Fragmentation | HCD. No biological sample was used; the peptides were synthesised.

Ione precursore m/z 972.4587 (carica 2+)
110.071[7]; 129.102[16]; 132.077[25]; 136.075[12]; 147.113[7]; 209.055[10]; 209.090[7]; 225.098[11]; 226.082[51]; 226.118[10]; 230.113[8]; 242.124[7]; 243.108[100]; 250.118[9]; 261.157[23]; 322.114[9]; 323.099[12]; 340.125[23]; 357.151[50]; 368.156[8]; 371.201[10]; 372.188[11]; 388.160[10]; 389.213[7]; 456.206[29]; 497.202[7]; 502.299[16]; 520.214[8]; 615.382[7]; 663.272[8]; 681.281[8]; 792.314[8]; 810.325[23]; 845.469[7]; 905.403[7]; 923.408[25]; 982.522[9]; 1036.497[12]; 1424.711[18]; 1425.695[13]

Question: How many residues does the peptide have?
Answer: The peptide has 16 residues.

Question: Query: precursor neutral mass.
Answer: Subtract 1.00728 from the m/z and multiply the result by 2: 1942.903 Da.

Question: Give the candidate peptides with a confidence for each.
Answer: NQNYPSEEHTEILQNK (very high, 99%)

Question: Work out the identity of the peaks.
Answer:
* 147.113 = y1
* 261.157 = y2
* 389.213 = y3
* 502.299 = y4
* 615.382 = y5
* 845.469 = y7
* 982.522 = y8
* 1424.711 = y12
* 243.108 = b2
* 357.151 = b3
* 520.214 = b4
* 129.102 = y1-H2O
* 371.201 = y3-H2O
* 372.188 = y3-NH3
* 225.098 = b2-H2O
* 226.082 = b2-NH3
* 340.125 = b3-NH3
* 368.156 = internal-EHT
* 497.202 = internal-EEHT
* 681.281 = internal-PSEEHT
* 110.071 = imm. H
* 136.075 = imm. Y

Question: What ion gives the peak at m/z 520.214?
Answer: m/z 520.214 is identified as b4, representing the first 4 residues (NQNY), charge 1+.